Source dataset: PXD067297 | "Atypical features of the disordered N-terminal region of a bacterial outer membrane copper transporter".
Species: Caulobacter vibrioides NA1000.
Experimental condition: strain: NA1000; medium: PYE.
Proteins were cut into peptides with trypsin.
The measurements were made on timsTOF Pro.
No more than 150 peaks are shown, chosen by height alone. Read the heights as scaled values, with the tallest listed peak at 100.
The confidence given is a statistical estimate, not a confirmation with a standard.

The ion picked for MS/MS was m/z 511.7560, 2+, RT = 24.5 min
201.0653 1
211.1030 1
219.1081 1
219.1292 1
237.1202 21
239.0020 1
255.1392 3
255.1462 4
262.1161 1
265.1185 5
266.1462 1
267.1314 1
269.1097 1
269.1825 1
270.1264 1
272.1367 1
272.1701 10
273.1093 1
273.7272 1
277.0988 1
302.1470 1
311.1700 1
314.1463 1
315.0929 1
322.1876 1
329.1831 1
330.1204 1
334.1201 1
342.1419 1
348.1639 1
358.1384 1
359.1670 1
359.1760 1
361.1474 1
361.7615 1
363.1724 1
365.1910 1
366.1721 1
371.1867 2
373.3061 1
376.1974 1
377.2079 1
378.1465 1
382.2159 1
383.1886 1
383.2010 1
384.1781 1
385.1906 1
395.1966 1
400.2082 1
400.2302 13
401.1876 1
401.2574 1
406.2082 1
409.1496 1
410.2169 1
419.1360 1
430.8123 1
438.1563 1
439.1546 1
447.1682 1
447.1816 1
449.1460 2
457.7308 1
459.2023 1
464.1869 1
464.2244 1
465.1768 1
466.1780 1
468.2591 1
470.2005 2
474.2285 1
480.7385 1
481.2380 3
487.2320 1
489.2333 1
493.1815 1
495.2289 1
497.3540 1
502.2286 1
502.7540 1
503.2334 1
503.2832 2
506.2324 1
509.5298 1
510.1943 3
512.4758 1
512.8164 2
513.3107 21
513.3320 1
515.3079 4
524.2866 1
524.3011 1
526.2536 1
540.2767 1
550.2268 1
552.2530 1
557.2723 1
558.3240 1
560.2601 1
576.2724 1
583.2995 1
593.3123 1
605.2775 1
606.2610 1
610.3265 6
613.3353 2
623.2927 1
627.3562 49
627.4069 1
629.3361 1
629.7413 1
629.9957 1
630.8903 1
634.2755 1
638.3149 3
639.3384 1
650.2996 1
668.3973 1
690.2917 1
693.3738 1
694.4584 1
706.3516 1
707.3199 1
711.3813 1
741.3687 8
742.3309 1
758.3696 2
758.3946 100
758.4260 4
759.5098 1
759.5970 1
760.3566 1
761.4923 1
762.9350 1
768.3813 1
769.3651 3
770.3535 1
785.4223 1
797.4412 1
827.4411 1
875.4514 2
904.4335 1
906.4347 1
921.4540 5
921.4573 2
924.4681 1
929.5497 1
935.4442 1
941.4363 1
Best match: TYMNLQPR, high
Elemental formula: C44H71N13O13S
Calculated mass: 1021.5015 Da
Share of listed intensity explained: 62%
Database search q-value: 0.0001
Organism: Caulobacter vibrioides
Observed mass: 1021.497 Da
Residues whose order the peaks leave open: N4-L5, P7-R8
Ions assigned: [(272.1701, "y2"), (400.2302, "y3"), (627.3562, "y5"), (758.3946, "y6"), (921.4573, "y7"), (265.1185, "b2"), (623.2927, "b5"), (255.1462, "y2-NH3"), (382.2159, "y3-H2O"), (383.2010, "y3-NH3"), (610.3265, "y5-NH3"), (741.3687, "y6-NH3"), (371.1867, "y6-NH3++"), (904.4335, "y7-NH3"), (378.1465, "b3-H2O"), (493.1815, "b4-NH3"), (605.2775, "b5-H2O"), (606.2610, "b5-NH3"), (237.1202, "a2"), (502.7540, "precursor-H2O++"), (359.1760, "internal MNL"), (487.2320, "internal MNLQ")]